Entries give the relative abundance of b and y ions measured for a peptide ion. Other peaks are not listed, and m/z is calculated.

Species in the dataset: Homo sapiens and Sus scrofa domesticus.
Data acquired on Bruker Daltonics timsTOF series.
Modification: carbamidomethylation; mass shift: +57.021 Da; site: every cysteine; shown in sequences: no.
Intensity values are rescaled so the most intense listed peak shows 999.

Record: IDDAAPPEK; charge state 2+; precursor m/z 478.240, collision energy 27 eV
229.118 ... 732 <b_2>; 276.155 ... 889 <y_2>; 344.145 ... 456 <b_3>; 373.208 ... 71 <y_3>; 470.261 ... 999 <y_4>
486.219 ... 543 <b_5>; 541.298 ... 582 <y_5>; 612.335 ... 440 <y_6>; 727.362 ... 488 <y_7>; 842.389 ... 401 <y_8>

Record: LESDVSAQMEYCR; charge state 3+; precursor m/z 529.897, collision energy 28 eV
335.150 ... 358 <y_2>; 498.213 ... 999 <y_3>; 544.261 ... 139 <b_5>; 627.255 ... 572 <y_4>; 702.330 ... 254 <b_7>
758.296 ... 716 <y_5>; 886.355 ... 427 <y_6>; 957.392 ... 115 <y_7>; 1044.424 ... 300 <y_8>; 1143.492 ... 300 <y_9>

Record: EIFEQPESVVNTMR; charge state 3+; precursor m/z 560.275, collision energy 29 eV
360.197 ... 653 <y_6++>; 390.202 ... 72 <b_3>; 407.207 ... 806 <y_3>; 468.234 ... 443 <y_8++>; 516.761 ... 516 <y_9++>
519.245 ... 483 <b_4>; 521.250 ... 435 <y_4>; 620.318 ... 999 <y_5>; 647.304 ... 210 <b_5>; 719.387 ... 411 <y_6>
744.356 ... 314 <b_6>; 806.419 ... 693 <y_7>; 935.461 ... 330 <y_8>; 1032.514 ... 443 <y_9>

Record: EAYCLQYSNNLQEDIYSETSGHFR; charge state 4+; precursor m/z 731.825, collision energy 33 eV
302.154 ... 798 <y_5++>; 364.150 ... 552 <b_3>; 459.246 ... 473 <y_3>; 460.715 ... 193 <y_8++>; 516.268 ... 438 <y_4>
524.181 ... 96 <b_4>; 542.246 ... 999 <y_9++>; 603.300 ... 421 <y_5>; 637.265 ... 482 <b_5>; 656.302 ... 841 <y_11++>
704.347 ... 166 <y_6>; 765.324 ... 526 <b_6>; 784.852 ... 456 <y_13++>; 833.390 ... 350 <y_7>; 920.422 ... 394 <y_8>
928.387 ... 263 <b_7>; 1083.485 ... 166 <y_9>; 1196.569 ... 193 <y_10>